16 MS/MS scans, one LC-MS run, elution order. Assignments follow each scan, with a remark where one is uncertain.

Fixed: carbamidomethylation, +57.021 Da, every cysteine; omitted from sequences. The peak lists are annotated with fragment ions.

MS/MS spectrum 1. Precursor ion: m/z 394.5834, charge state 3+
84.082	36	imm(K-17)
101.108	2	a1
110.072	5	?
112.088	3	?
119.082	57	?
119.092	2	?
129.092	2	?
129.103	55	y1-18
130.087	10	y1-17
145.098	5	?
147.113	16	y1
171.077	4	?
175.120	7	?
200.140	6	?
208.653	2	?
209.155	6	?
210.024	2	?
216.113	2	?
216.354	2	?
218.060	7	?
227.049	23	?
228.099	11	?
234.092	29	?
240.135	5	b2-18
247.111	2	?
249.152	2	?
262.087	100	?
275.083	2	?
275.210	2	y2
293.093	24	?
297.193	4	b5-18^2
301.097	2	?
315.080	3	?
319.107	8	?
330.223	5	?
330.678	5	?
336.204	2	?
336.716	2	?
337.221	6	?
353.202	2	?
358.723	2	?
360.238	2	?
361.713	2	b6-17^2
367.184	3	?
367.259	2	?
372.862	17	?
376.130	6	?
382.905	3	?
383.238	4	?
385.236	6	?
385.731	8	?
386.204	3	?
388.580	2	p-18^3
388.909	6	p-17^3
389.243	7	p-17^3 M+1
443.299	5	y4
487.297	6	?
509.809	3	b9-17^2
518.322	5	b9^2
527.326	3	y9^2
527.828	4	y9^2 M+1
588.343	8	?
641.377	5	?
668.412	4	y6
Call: KEKKPQPAKK [90%]

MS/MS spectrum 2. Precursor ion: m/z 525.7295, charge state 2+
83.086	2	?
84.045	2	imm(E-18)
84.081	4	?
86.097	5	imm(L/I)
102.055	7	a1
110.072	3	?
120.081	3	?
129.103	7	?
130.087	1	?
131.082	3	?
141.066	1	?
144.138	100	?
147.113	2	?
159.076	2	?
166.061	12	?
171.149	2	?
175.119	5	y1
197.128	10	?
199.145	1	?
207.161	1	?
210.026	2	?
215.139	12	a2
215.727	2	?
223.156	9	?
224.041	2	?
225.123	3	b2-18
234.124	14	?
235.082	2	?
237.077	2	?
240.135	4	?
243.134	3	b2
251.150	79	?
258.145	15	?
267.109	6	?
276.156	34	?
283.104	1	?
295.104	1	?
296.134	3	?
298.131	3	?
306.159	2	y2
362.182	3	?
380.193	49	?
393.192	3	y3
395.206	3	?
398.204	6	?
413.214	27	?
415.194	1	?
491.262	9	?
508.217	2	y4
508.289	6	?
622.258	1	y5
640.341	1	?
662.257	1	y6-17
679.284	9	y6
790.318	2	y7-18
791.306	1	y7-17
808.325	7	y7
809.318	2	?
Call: ELEGNDSMR [90%]

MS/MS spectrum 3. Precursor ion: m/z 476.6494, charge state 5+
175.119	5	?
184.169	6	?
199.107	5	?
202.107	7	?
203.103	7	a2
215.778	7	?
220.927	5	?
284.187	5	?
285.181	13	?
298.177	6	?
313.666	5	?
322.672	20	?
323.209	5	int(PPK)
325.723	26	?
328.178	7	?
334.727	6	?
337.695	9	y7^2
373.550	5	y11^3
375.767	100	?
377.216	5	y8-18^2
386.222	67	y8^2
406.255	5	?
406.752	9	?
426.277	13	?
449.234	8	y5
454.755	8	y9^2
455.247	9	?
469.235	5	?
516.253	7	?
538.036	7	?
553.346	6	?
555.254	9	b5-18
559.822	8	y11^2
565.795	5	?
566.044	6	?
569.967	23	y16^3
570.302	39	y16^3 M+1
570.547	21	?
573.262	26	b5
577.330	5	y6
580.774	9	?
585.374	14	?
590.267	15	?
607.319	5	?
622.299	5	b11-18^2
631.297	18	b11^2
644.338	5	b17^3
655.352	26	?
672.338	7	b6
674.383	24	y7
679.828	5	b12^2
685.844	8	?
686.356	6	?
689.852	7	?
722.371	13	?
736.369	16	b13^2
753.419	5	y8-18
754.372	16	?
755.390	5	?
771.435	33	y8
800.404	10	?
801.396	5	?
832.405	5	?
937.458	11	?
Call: TEREGVGFNRDPIHPPKGSGTK [90%]

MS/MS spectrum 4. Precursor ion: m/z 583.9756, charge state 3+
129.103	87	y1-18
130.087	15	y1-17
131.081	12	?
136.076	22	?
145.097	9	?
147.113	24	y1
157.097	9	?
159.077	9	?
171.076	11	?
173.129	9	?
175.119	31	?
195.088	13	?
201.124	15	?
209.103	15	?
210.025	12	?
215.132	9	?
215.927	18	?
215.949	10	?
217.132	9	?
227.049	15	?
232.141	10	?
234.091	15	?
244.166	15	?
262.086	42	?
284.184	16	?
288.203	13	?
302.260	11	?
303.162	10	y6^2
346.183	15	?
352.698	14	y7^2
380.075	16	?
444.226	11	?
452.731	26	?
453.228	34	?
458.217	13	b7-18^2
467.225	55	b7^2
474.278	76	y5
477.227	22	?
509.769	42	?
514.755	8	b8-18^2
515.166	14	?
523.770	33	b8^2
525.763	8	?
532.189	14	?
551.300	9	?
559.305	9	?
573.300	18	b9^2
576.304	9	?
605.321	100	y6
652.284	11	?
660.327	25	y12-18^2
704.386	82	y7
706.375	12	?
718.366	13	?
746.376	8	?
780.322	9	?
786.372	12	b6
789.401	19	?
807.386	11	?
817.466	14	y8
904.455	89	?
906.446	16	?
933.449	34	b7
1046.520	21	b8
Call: KRQDEEFIVMGGGRK [90%]

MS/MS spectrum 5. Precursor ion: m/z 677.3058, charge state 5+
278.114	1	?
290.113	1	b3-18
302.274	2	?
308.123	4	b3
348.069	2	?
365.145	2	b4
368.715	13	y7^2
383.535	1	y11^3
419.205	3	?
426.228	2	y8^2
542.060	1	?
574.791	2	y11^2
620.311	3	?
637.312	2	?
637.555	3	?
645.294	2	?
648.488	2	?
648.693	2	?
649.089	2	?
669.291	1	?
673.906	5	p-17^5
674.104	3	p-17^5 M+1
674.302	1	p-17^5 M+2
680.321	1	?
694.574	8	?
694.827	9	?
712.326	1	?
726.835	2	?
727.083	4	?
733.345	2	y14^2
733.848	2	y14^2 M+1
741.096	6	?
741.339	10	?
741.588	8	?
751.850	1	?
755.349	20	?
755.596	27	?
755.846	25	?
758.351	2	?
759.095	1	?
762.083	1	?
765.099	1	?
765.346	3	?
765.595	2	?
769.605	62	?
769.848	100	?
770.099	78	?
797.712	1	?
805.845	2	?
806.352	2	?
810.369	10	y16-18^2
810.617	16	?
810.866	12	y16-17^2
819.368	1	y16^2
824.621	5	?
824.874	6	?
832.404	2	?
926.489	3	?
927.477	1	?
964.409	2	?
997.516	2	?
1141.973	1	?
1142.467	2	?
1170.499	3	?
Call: SGYGGGEGGDRAGGAPGRGEGDESTPAEDGGPPRPR [60%]

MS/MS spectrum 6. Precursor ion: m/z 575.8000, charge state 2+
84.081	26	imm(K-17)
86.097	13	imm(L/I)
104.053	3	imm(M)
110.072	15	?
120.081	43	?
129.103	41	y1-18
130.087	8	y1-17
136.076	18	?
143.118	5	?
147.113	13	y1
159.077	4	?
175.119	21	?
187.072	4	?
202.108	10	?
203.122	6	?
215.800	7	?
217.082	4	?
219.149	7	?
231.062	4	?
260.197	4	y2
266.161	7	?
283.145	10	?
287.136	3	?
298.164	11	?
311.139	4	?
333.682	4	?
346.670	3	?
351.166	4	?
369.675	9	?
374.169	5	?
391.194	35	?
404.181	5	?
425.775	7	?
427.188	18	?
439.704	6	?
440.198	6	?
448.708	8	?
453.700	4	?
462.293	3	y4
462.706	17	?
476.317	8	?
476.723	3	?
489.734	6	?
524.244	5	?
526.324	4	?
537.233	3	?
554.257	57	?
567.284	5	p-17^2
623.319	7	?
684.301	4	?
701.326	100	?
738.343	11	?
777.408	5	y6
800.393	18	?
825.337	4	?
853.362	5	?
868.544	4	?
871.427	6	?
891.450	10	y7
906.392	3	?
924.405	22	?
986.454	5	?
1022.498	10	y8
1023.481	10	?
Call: KMNWETTLK [90%]
Probably mixed in: HKEEVDDAVFYSER (3+), giving y1 (175.119), b2 (266.161), y3 (391.194), b4 (524.244), y4 (554.257), b5 (623.319), y5 (701.326), b6 (738.343), y6 (800.393), y7 (871.427), b8 (924.405), y8 (986.454)

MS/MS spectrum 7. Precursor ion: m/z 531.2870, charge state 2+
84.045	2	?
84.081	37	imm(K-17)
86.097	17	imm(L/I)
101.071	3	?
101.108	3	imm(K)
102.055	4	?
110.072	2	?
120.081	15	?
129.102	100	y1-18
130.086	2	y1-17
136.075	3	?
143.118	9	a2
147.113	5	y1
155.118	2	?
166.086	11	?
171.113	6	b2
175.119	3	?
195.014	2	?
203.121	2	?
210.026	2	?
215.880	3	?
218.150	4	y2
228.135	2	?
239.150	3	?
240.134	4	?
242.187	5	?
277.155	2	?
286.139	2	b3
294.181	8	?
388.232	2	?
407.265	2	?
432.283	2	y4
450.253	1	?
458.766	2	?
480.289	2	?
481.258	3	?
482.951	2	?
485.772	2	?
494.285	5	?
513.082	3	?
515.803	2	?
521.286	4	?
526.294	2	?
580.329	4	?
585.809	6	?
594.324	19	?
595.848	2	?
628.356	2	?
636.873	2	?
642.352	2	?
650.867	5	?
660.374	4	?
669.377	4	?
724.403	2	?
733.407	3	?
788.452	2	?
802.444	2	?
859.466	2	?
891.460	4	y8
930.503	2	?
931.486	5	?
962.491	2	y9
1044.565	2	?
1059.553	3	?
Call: VADNMVTLAK [90%]

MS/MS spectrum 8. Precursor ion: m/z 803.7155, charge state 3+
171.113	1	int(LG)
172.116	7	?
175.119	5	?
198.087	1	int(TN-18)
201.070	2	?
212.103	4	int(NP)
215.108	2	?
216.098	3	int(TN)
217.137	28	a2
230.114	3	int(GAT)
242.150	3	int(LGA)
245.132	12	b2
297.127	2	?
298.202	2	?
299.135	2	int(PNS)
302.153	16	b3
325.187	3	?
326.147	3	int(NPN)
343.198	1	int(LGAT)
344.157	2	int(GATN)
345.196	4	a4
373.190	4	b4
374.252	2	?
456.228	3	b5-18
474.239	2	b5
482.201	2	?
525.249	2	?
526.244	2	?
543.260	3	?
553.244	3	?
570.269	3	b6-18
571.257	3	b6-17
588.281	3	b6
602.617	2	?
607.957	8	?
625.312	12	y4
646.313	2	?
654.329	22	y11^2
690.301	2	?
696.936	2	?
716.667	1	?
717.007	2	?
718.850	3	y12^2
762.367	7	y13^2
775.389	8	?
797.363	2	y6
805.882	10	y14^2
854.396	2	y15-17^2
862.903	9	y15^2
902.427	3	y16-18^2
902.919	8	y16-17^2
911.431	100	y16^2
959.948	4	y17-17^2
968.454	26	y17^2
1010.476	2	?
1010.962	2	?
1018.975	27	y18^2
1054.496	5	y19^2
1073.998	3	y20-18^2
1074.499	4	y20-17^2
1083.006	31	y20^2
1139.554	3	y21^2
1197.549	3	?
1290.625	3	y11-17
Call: MLGATNPNSSEPGSLRGDYCIR[+14.0157] [80%]; or MLGATNPNSSEPGSLR[+14.0157]GDYCIR [20%]
The peaks do not settle the modification site.

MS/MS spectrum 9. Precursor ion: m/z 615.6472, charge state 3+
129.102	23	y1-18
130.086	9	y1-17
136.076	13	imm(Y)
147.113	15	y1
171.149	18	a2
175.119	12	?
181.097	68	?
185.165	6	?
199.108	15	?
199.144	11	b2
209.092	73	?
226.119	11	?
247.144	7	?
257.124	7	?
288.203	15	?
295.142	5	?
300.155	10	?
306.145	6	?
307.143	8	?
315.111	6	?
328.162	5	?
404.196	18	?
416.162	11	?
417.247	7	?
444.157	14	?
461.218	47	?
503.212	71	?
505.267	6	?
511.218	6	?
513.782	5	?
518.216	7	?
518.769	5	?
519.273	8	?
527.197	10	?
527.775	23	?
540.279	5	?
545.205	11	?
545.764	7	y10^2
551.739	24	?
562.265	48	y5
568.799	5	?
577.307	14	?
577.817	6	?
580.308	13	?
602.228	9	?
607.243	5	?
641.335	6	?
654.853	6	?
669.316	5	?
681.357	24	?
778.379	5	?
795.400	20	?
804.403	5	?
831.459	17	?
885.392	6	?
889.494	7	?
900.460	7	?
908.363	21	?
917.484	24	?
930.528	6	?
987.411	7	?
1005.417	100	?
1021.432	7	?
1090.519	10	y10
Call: VVVFFYPKDSTPGCTK [90%]

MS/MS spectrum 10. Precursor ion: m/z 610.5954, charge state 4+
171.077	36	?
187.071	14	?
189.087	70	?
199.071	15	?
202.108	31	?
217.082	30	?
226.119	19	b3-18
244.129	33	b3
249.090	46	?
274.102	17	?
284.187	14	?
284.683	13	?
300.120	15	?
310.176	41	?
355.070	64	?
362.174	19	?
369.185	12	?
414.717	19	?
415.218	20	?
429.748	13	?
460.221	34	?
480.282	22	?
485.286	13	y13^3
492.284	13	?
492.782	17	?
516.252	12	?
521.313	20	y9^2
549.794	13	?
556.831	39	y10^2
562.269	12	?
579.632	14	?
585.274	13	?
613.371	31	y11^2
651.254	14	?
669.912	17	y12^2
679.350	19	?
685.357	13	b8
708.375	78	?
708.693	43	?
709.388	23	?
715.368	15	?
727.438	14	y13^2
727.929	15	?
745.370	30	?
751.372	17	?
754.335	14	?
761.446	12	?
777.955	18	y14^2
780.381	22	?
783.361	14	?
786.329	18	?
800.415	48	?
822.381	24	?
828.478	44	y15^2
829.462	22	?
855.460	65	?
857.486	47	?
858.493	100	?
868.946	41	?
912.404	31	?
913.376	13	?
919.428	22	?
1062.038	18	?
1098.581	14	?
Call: SGVLAGEAVTTDLIAGESRPIVRK [90%]

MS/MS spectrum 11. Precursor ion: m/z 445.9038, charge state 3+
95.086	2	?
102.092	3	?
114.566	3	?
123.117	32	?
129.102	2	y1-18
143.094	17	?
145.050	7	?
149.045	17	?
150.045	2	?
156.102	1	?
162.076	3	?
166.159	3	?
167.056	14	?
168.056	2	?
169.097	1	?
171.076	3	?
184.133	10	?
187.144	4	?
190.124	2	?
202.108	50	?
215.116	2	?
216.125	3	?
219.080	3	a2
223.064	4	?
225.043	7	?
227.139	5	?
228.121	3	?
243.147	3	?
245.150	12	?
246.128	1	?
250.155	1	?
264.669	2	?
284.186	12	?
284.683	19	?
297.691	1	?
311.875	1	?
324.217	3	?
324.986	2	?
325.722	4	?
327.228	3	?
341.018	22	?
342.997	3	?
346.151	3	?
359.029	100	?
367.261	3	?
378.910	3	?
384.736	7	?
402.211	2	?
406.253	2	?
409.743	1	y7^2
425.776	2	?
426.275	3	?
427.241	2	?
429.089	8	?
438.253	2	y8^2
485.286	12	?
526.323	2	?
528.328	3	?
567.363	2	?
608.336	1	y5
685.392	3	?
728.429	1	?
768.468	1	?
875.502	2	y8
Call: DMTLGPLDAFKK [90%]

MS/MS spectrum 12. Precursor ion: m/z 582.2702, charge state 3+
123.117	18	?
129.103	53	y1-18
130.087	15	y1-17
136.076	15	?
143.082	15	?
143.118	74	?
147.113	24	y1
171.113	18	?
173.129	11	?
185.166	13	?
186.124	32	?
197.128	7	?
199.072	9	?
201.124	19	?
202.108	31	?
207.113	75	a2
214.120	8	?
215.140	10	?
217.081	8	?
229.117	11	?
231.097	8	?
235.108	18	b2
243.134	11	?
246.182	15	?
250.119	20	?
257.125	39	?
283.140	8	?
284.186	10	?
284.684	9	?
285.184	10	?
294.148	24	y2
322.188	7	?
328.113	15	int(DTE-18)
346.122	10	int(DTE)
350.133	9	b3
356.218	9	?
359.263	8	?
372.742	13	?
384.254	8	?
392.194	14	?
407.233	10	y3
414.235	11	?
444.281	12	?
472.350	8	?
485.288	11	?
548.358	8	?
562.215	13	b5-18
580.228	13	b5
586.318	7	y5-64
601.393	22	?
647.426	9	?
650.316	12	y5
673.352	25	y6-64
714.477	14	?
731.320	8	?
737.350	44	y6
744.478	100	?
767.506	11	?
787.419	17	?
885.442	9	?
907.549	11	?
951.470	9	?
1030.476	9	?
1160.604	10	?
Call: SFDTEIDSLSNEIM[+15.9949]K [99%]
Probably mixed in: GLGDKLSDDEIELLVK (3+), giving b2 (171.113), y2 (246.182), y3 (359.263), y4 (472.350), y5 (601.393), y6 (714.477), b10 (1030.476), y10 (1160.604)

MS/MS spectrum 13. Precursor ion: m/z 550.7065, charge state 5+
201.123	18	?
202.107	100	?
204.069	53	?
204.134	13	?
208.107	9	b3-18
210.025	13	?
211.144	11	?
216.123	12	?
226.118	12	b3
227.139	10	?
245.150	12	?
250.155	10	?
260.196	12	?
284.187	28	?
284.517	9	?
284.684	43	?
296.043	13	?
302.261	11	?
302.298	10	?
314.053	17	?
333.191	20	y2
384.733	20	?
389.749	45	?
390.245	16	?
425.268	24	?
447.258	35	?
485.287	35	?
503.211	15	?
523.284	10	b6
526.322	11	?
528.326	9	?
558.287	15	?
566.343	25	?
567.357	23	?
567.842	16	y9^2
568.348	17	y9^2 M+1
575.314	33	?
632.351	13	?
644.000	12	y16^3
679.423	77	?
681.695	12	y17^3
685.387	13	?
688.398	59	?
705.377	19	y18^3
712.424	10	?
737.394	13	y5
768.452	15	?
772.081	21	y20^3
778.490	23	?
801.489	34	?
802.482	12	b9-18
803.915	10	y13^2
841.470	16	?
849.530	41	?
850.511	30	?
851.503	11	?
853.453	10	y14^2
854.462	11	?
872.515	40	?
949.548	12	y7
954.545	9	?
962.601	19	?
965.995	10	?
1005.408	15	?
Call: GPAPLSLALSHVEEVDGKVIFKEWK [90%]

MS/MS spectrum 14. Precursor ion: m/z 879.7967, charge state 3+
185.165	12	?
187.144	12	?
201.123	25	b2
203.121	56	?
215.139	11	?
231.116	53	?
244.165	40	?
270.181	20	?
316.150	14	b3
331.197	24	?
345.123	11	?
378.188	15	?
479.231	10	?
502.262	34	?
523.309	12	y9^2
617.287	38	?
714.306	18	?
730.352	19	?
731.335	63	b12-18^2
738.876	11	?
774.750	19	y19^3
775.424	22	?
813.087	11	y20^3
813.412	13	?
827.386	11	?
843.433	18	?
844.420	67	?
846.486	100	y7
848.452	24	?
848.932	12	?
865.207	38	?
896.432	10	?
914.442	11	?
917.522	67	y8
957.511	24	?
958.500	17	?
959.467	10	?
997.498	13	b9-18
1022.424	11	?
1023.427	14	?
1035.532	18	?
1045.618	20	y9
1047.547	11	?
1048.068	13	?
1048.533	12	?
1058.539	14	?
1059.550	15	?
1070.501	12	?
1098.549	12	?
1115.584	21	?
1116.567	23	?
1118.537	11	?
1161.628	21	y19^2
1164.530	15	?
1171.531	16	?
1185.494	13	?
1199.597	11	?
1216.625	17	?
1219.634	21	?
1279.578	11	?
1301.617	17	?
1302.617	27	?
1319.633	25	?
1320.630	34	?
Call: TVDPMTLKEWYDIKAPSIFQVR [60%]

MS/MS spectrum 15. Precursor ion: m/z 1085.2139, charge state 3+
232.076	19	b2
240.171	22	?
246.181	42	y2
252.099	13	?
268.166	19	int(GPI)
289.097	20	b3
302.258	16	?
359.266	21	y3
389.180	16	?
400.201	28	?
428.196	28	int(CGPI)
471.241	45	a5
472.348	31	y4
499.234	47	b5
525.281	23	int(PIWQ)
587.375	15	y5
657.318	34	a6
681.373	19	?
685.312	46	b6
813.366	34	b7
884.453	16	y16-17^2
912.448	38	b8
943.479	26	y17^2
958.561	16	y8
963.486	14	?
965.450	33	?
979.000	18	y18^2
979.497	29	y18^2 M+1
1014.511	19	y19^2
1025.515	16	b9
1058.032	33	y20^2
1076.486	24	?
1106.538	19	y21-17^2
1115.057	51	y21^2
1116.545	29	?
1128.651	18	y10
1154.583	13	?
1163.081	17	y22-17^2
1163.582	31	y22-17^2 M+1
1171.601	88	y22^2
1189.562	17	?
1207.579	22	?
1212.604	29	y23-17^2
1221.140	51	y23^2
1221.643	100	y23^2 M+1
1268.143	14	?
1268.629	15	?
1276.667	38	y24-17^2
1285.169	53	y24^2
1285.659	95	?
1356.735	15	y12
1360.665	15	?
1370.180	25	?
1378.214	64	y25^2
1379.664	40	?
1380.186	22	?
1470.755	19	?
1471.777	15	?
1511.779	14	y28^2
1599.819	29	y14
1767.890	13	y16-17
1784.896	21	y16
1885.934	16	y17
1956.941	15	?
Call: ACGPIWQVLNSAATNAENNNGLNKEDLIVK [99%]

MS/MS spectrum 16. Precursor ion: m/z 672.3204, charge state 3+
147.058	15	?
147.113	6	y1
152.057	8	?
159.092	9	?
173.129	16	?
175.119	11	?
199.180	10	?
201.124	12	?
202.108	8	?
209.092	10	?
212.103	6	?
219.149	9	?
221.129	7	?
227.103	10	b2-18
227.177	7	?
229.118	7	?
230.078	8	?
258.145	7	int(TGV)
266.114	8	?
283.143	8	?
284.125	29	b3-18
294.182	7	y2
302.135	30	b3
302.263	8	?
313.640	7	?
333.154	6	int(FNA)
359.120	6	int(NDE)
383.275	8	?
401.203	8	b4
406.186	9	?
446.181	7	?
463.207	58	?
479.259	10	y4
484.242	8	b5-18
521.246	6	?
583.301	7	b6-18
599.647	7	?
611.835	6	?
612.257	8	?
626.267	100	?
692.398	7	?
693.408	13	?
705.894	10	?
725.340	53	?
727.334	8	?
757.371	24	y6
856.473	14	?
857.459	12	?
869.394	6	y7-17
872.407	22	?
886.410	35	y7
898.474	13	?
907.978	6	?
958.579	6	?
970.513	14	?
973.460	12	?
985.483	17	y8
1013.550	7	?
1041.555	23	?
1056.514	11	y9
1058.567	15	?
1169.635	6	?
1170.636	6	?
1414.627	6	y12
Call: [+42.0106]-TTGVTVNDEAVEMFNAFK [99%]

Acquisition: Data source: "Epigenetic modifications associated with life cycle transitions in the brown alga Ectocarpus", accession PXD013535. The sample analysed here came from Ectocarpus siliculosus. Recorded for this sample: strain: Ec32; material: histones from isolated nuclei; extract: acid-extracted histones, SDS-PAGE gel band, protease digest. Protease for the digest: trypsin. Spectra were acquired by HCD fragmentation; the instrument was Q Exactive HF-X.